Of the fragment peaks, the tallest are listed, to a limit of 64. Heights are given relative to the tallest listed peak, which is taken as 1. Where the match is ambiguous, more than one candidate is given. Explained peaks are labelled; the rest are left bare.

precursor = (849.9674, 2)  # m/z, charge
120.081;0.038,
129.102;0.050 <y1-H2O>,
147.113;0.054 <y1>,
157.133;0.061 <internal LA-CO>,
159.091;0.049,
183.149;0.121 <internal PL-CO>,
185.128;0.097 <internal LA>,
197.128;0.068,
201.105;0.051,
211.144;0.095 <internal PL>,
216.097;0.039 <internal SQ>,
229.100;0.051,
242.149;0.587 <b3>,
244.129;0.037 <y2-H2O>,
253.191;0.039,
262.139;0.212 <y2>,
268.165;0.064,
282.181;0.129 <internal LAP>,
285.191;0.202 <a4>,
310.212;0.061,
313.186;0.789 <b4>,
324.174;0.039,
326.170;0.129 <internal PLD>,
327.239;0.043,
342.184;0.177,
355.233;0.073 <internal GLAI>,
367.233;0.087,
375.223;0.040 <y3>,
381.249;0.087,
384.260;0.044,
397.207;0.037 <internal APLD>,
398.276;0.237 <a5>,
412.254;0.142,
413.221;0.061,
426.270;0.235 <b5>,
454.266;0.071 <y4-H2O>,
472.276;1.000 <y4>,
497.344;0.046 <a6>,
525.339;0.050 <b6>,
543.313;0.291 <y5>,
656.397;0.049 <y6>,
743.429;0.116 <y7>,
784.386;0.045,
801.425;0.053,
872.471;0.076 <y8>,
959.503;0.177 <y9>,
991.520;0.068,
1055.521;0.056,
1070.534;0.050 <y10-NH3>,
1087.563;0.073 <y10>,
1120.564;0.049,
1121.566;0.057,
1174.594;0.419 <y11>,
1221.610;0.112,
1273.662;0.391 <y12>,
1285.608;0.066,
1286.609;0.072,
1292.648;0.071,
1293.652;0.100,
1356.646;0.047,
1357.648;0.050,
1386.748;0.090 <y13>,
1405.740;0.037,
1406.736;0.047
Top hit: AGLAIVSQSESLAPLDK
Est. probability: 0.99
Mods: none | Monoisotopic mass: 1697.9200 Da | Matched intensity: 75% | Observed mass: 1697.920 Da | Order taken from the database: A1-L3
Probable second peptide in the scan: MPLATESEM[+15.9949]VATVFR (2+), giving b2 229.100, b3 342.184, b4 413.221, y9 1055.521, y11 1285.608, y12 1356.646

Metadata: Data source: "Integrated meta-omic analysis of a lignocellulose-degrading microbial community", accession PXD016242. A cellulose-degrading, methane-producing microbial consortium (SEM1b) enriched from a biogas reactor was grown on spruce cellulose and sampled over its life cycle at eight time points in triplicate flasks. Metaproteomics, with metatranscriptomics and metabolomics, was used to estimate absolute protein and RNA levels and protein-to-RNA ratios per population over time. Experimental condition: organism: SEM1b microbial consortium (Ruminiclostridium thermocellum, Coprothermobacter proteolyticus, Methanothermobacter thermautotrophicus and others); material: cells from culture; medium: spruce cellulose medium; time: 13 h. Protease: trypsin. MS instrument: Q Exactive | fragmentation: HCD.